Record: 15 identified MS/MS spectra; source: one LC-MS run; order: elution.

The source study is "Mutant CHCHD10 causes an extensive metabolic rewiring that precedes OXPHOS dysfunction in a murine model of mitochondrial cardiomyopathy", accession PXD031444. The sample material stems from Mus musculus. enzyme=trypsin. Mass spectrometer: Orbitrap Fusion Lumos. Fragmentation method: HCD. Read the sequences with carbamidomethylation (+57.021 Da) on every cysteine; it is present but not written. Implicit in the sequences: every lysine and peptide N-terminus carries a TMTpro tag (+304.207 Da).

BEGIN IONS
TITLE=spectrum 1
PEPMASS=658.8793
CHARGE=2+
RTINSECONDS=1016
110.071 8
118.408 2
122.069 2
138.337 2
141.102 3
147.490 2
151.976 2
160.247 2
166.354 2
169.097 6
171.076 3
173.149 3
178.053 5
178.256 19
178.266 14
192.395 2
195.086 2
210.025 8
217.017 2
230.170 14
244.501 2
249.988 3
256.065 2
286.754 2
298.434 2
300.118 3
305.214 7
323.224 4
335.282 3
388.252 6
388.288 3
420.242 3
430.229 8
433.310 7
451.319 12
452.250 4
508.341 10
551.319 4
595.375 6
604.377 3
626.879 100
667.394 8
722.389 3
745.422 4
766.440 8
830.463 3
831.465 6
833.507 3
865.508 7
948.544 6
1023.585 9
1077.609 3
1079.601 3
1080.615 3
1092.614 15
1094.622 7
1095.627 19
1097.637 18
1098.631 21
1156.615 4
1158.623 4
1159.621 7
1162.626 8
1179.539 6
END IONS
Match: M[Oxidation]VGNSGK (90%)
Theoretical neutral mass: 1315.7415 Da
Matched peaks: 305.214 cleaved tag | 433.310 y1-H2O | 451.319 y1 | 452.250 b1 | 508.341 y2 | 551.319 b2 | 595.375 y3 | 626.879 precursor-CH4SO++ | 722.389 b4 | 745.422 b5-CH4SO | 766.440 y5 | 865.508 y6

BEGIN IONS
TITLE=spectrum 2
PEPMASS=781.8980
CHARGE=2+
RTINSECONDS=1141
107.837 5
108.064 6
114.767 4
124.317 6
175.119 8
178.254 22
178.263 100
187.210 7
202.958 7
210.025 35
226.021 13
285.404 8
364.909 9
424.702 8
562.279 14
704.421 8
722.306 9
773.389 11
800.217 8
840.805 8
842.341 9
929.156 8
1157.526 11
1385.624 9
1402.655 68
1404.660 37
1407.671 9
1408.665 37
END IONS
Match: TALNHCNLCR (90%)
Theoretical neutral mass: 1561.7778 Da
Matched peaks: 175.119 y1 | 562.279 y4 | 704.421 b4 | 722.306 y5 | 773.389 precursor-NH3++ | 842.341 y6-NH3 | 1157.526 y9

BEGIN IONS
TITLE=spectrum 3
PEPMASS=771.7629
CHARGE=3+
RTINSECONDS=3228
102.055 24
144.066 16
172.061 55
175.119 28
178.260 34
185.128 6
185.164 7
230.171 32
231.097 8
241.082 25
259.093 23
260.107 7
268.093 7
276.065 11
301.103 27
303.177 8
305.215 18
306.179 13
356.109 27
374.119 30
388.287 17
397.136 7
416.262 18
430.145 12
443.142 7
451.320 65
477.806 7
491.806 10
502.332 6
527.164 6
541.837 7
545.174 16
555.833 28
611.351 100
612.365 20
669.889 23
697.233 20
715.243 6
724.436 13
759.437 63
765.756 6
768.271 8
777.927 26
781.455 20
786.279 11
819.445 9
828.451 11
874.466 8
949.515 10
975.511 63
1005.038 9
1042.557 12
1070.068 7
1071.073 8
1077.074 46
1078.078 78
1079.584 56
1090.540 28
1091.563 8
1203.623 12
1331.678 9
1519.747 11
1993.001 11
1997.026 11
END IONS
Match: GKGMQIDTDTLEIQR (99%)
Theoretical neutral mass: 2312.2655 Da
Matched peaks: 102.055 E immonium | 175.119 y1 | 303.177 y2 | 305.215 cleaved tag | 416.262 y3 | 491.806 b4++ | 555.833 b5++ | 669.889 b7++ | 759.437 y6 | 765.756 precursor-H2O+++ | 777.927 b9++ | 819.445 b10-H2O++ | 828.451 b10++ | 874.466 y7 | 949.515 b12++ | 975.511 y8 | 1090.540 y9 | 1203.623 y10 | 1331.678 y11 | 1519.747 y13

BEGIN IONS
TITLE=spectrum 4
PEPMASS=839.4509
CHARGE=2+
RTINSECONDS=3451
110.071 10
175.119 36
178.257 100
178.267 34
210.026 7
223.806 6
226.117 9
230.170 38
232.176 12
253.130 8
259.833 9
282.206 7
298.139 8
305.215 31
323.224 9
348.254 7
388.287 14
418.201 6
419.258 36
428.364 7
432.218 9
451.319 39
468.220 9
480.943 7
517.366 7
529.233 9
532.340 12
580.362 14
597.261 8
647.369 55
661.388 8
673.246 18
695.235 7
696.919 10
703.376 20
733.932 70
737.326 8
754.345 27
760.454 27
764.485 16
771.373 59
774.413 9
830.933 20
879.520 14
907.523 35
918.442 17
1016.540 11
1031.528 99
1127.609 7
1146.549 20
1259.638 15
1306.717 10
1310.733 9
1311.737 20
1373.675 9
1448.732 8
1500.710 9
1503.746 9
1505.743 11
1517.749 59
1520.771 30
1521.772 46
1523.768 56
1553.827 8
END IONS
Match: NIDLFPQNQER (99%)
Theoretical neutral mass: 1676.8807 Da
Matched peaks: 175.119 y1 | 305.215 cleaved tag | 419.258 b1 | 432.218 y3 | 468.220 PQNQ internal | 529.233 y4-NH3 | 532.340 b2 | 597.261 PQNQE internal | 647.369 b3 | 754.345 y6-NH3 | 760.454 b4 | 771.373 y6 | 830.933 precursor-NH3++ | 879.520 a5 | 907.523 b5 | 918.442 y7 | 1031.528 y8 | 1146.549 y9 | 1259.638 y10

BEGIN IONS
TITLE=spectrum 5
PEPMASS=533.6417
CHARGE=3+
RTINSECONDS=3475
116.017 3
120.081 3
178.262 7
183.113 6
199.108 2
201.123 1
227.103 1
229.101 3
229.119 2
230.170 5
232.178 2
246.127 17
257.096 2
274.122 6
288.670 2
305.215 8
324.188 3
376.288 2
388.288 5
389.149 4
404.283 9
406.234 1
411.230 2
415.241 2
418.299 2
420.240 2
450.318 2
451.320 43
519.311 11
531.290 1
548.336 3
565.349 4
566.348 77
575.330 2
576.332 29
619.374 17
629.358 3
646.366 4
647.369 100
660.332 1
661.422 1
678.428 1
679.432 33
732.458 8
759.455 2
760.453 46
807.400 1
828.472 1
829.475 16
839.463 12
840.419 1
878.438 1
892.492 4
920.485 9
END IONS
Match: VDGALCLDK (99%)
Theoretical neutral mass: 1597.8995 Da
Matched peaks: 201.123 LD-CO internal | 229.119 LD internal | 246.127 LC-CO internal | 274.122 LC internal | 305.215 cleaved tag | 376.288 a1 | 389.149 CLD internal | 404.283 b1 | 411.230 y4-H2O++ | 420.240 y4++ | 451.320 y1 | 519.311 b2 | 548.336 a3 | 566.348 y2 | 576.332 b3 | 619.374 a4 | 629.358 b4-H2O | 647.369 b4 | 661.422 y3-H2O | 679.432 y3 | 732.458 a5 | 760.453 b5 | 839.463 y4 | 892.492 a6 | 920.485 b6
Probable co-eluting peptide: INTSAFELNER (3+, m/z 533.29): 531.290 y4 | 660.332 y5 | 807.400 y6 | 878.438 y7

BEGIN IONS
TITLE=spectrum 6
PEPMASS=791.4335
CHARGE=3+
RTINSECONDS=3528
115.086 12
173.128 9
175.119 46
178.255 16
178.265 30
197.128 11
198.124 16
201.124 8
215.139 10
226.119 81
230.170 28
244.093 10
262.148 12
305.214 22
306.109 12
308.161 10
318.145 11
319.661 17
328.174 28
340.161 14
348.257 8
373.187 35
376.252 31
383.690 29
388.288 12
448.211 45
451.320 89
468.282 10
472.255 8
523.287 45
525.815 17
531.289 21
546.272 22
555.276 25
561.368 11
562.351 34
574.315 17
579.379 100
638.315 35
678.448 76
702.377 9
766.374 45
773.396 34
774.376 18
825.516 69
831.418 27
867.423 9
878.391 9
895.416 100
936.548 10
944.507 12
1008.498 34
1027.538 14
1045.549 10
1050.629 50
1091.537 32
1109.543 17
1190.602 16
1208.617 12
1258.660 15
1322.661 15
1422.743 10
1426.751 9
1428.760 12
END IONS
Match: AM[Oxidation]DQEITVNPQFVQK (99%)
Theoretical neutral mass: 2371.2703 Da
Matched peaks: 173.128 TV-CO internal | 197.128 IT-H2O internal | 198.124 PQ-CO internal | 201.124 TV internal | 215.139 IT internal | 226.119 PQ internal | 244.093 DQ internal | 305.214 cleaved tag | 340.161 NPQ internal | 348.257 a1 | 373.187 PQF internal | 376.252 b1 | 451.320 y1 | 472.255 PQFV internal | 523.287 b2 | 525.815 y6++ | 561.368 y2-H2O | 562.351 y2-NH3 | 574.315 b3-CH4SO | 579.379 y2 | 638.315 b3 | 678.448 y3 | 702.377 b4-CH4SO | 766.374 b4 | 825.516 y4 | 831.418 b5-CH4SO | 867.423 a5 | 878.391 b5-NH3 | 895.416 b5 | 936.548 y5-NH3 | 944.507 b6-CH4SO | 1008.498 b6 | 1045.549 b7-CH4SO | 1050.629 y6 | 1091.537 b7-H2O | 1109.543 b7 | 1190.602 b8-H2O | 1208.617 b8 | 1258.660 b9-CH4SO | 1322.661 b9

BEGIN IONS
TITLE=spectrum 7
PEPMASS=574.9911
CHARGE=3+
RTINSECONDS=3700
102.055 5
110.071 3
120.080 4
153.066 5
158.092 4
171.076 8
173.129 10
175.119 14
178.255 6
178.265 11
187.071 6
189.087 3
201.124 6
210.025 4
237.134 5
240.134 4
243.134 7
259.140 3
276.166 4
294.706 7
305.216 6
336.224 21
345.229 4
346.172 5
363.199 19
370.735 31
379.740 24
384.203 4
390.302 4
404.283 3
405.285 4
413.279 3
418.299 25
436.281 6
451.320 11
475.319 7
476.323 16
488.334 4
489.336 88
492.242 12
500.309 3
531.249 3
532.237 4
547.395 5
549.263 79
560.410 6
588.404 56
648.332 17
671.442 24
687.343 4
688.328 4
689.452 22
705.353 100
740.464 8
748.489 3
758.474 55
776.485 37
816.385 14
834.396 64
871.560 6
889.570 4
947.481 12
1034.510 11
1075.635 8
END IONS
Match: LAVTSLEGVGESTR (99%)
Theoretical neutral mass: 1721.9484 Da
Matched peaks: 102.055 E immonium | 158.092 y1-NH3 | 171.076 TS-H2O internal | 173.129 VT-CO internal | 175.119 y1 | 187.071 EG internal | 189.087 TS internal | 201.124 VT internal | 243.134 LE internal | 259.140 y2-NH3 | 276.166 y2 | 305.216 cleaved tag | 346.172 y3-NH3 | 363.199 y3 | 390.302 a1 | 418.299 b1 | 489.336 b2 | 492.242 y4 | 531.249 y5-H2O | 532.237 y5-NH3 | 549.263 y5 | 560.410 a3 | 588.404 b3 | 648.332 y6 | 671.442 b4-H2O | 687.343 y7-H2O | 688.328 y7-NH3 | 689.452 b4 | 705.353 y7 | 748.489 a5 | 758.474 b5-H2O | 776.485 b5 | 816.385 y8-H2O | 834.396 y8 | 871.560 b6-H2O | 889.570 b6 | 947.481 y9 | 1034.510 y10 | 1075.635 b8

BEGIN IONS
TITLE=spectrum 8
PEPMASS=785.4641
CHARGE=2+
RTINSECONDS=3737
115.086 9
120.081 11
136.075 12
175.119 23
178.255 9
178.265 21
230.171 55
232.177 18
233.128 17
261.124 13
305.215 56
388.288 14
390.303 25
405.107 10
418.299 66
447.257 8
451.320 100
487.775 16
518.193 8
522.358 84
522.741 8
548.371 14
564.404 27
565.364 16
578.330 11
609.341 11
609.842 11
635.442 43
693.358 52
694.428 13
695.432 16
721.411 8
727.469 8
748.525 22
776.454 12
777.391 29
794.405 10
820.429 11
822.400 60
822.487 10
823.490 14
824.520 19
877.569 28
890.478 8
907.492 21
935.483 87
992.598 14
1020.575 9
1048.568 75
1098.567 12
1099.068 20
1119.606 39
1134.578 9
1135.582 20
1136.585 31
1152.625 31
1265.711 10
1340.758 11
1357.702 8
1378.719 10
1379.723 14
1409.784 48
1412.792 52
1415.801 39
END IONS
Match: ICDELIAK (99%)
Theoretical neutral mass: 1568.9093 Da
Matched peaks: 305.215 cleaved tag | 390.303 a1 | 405.107 CDE internal | 418.299 b1 | 451.320 y1 | 518.193 CDEL internal | 522.358 y2 | 578.330 b2 | 635.442 y3 | 693.358 b3 | 748.525 y4 | 776.454 precursor-H2O++ | 794.405 a4 | 822.400 b4 | 877.569 y5 | 907.492 a5 | 935.483 b5 | 992.598 y6 | 1020.575 a6 | 1048.568 b6 | 1119.606 b7 | 1152.625 y7

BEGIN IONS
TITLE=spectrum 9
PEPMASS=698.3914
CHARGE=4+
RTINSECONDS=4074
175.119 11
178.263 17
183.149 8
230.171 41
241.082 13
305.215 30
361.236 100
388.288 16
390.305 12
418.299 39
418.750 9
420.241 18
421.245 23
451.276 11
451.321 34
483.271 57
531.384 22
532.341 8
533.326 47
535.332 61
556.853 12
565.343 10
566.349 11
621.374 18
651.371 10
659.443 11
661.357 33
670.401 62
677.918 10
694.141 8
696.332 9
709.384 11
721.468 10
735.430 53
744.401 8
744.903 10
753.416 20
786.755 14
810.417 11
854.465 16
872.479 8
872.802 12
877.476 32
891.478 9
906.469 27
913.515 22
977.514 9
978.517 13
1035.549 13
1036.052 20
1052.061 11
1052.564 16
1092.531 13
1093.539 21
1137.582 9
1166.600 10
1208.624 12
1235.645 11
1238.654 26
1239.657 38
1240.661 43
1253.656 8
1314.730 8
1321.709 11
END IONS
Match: IDFKELDIAGDEDNRK (99%)
Theoretical neutral mass: 2789.5381 Da
Matched peaks: 305.215 cleaved tag | 361.236 y3++ | 390.305 a1 | 418.299 b1 | 418.750 y4++ | 451.321 y1 | 483.271 y5++ | 533.326 b2 | 556.853 b4++ | 621.374 b5++ | 661.357 y9++ | 677.918 b6++ | 694.141 precursor-NH3++++ | 721.468 y3 | 735.430 b7++ | 753.416 y14+++ | 913.515 b11++ | 1035.549 b13++ | 1036.052 b13++ M+1 | 1137.582 y7 | 1208.624 y8 | 1321.709 y9

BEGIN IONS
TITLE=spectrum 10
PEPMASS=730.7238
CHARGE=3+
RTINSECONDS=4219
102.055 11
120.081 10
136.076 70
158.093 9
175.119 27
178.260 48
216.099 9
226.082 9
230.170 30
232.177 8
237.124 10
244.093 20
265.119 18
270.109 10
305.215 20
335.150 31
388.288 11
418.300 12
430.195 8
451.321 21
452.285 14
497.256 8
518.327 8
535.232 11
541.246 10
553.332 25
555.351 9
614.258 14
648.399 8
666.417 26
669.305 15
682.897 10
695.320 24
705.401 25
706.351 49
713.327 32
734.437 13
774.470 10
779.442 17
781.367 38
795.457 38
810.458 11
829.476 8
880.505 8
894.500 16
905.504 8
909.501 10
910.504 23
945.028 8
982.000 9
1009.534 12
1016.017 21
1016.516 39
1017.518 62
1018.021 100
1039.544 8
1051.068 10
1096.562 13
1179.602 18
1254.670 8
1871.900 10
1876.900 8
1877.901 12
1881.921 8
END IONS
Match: IKEEWDFVAECR (90%)
Theoretical neutral mass: 2189.1436 Da
Matched peaks: 102.055 E immonium | 120.081 F immonium | 158.093 y1-NH3 | 175.119 y1 | 305.215 cleaved tag | 335.150 y2 | 418.300 b1 | 535.232 y4 | 705.401 b6++ | 781.367 y6

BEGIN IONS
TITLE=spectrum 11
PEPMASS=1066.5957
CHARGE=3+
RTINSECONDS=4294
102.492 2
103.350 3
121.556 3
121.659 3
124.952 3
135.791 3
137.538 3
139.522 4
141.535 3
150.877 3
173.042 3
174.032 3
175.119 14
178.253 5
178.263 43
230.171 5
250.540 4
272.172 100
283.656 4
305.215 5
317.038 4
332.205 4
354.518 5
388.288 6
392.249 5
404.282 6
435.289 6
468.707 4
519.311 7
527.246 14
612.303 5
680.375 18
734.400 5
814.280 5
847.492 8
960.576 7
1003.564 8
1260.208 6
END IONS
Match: VDQSILTGESVSVIKHTDPVPDPR (90%)
Theoretical neutral mass: 3196.7589 Da
Matched peaks: 175.119 y1 | 272.172 y2 | 283.656 y5-NH3++ | 305.215 cleaved tag | 404.282 b1 | 519.311 b2 | 680.375 y6 | 734.400 b4 | 847.492 b5 | 960.576 b6

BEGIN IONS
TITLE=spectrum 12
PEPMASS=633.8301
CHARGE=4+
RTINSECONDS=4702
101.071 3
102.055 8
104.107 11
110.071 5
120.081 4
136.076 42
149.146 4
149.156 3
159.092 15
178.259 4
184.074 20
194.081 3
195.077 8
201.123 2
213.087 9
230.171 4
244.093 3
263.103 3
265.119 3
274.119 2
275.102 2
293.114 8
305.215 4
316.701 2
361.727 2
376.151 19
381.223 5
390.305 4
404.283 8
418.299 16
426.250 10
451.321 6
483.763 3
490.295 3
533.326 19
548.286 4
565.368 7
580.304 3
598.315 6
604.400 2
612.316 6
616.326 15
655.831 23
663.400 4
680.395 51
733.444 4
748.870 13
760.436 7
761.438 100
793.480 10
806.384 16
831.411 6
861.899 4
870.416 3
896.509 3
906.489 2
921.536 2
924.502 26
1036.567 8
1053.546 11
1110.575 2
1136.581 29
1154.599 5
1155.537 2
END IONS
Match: IFDLQDWSQEDERDK (99%)
Theoretical neutral mass: 2531.2789 Da
Matched peaks: 101.071 Q immonium | 102.055 E immonium | 120.081 F immonium | 159.092 W immonium | 305.215 cleaved tag | 361.727 y3++ | 390.305 a1 | 418.299 b1 | 426.250 y4++ | 451.321 y1 | 483.763 y5++ | 548.286 y6++ | 565.368 b2 | 612.316 y7++ | 655.831 y8++ | 680.395 b3 | 748.870 y9++ | 793.480 b4 | 806.384 y10++ | 861.899 y11-NH3++ | 870.416 y11++ | 921.536 b5 | 1036.567 b6

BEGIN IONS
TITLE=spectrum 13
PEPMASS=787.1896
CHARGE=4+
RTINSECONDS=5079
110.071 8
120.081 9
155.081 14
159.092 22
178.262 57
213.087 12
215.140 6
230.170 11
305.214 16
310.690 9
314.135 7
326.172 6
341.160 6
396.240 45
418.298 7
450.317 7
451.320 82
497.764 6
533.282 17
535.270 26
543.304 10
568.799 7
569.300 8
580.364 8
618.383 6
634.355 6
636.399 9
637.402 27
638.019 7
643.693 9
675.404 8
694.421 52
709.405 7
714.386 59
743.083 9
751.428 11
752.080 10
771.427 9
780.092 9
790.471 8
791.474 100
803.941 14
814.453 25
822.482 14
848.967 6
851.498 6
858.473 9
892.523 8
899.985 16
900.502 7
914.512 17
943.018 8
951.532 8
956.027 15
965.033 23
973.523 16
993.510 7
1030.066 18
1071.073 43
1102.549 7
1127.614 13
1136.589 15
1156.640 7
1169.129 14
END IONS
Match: DDFRKELDSITPDITPGWK (99%)
Theoretical neutral mass: 3144.7277 Da
Matched peaks: 120.081 F immonium | 155.081 PG internal | 159.092 W immonium | 213.087 PD internal | 215.140 IT internal | 305.214 cleaved tag | 310.690 y2-NH3++ | 314.135 TPD internal | 326.172 PDI internal | 341.160 PGW internal | 396.240 y4++ | 451.320 y1 | 535.270 b2 | 543.304 b8+++ | 637.402 y2 | 643.693 b11+++ | 694.421 y3 | 714.386 b13+++ | 752.080 b14+++ | 791.474 y4 | 814.453 b8++ | 848.967 b9-H2O++ | 892.523 y5 | 914.512 b10++ | 956.027 b11-H2O++ | 965.033 b11++ | 1071.073 b13++ | 1127.614 b14++ | 1169.129 b15-H2O++

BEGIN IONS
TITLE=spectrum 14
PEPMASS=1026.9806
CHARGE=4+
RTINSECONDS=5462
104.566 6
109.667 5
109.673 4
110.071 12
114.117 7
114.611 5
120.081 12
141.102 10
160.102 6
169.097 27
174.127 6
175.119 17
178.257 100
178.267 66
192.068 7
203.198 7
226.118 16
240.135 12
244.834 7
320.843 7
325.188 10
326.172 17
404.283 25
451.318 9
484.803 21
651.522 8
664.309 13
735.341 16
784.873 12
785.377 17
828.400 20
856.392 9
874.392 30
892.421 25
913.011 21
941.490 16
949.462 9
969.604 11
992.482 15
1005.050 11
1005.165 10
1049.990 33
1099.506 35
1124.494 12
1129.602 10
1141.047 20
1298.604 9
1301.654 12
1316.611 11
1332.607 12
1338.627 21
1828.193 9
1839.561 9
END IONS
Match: DASSYLMMEHVSGALSDLSFGEAPAAPQPSM[Oxidation]SSEER (90%)
Theoretical neutral mass: 4103.8723 Da
Matched peaks: 110.071 H immonium | 120.081 F immonium | 175.119 y1 | 240.135 APA internal | 735.341 b10++ | 784.873 b11++ | 785.377 b11++ M+1 | 828.400 b5 | 874.392 y8-CH4SO | 892.421 b14++ | 941.490 b6 | 992.482 b16++ | 1049.990 b17++ | 1099.506 y10-CH4SO | 1141.047 b19-H2O++ | 1316.611 b22++ | 1332.607 b9 | 1338.627 y13-CH4SO

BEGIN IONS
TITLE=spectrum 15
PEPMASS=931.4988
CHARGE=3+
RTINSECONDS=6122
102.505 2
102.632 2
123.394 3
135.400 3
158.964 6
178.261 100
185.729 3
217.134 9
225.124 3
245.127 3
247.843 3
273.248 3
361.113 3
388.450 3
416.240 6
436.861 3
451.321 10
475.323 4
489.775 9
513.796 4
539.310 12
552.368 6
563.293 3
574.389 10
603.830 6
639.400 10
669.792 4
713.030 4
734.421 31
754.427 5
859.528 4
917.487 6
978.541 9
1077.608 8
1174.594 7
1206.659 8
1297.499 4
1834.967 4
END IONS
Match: GIVCPFVEIEVAGAEYDSTK (99%)
Theoretical neutral mass: 2791.4599 Da
Matched peaks: 451.321 y1 | 475.323 b2 | 552.368 y2 | 574.389 b3 | 639.400 y3 | 734.421 b4 | 754.427 y4 | 917.487 y5 | 978.541 b6 | 1077.608 b7 | 1174.594 y8 | 1206.659 b8